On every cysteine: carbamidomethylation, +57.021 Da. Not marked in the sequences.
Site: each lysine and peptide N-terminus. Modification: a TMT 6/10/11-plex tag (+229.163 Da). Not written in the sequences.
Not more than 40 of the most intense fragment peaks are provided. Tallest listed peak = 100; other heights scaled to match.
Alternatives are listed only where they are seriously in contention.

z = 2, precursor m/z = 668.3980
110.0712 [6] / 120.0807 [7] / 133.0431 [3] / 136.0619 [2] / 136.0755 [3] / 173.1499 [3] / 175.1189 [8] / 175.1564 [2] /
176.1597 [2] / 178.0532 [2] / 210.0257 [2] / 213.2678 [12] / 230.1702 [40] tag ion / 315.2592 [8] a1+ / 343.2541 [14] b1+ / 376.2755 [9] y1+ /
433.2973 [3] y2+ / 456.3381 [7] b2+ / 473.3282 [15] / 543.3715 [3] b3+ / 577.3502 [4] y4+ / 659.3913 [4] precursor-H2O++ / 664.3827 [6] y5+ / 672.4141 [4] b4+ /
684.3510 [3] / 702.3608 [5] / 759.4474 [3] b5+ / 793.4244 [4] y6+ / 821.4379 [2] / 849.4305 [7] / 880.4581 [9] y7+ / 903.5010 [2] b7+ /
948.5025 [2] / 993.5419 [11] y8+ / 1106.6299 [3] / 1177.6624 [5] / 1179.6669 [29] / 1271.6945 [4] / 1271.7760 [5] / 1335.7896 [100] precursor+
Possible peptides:
#1 LLSESGSGK: 0.99
PTMs: only the fixed ones; Theoretical neutral mass: 1334.7811 Da; Matched intensity: 64%; Taxon: Homo sapiens; Neutral mass: 1334.781 Da; Cleavage: one end was not made by the enzyme; Residues the ladder does not order: G6-S7

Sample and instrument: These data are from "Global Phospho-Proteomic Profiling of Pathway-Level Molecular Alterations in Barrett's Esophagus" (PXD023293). The specimen is from Homo sapiens. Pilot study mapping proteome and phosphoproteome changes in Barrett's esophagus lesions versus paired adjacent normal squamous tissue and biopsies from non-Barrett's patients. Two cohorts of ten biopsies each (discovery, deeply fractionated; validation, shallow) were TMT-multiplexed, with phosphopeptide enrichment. Sample details: material: esophageal biopsy; multiplexed: Barrett's esophagus, paired adjacent normal and non-Barrett's control biopsies. Proteins were digested with trypsin. What were the spectra measured on? Q Exactive HF-X. Where isotope peaks gave a fragment's charge, it was converted to its singly charged m/z.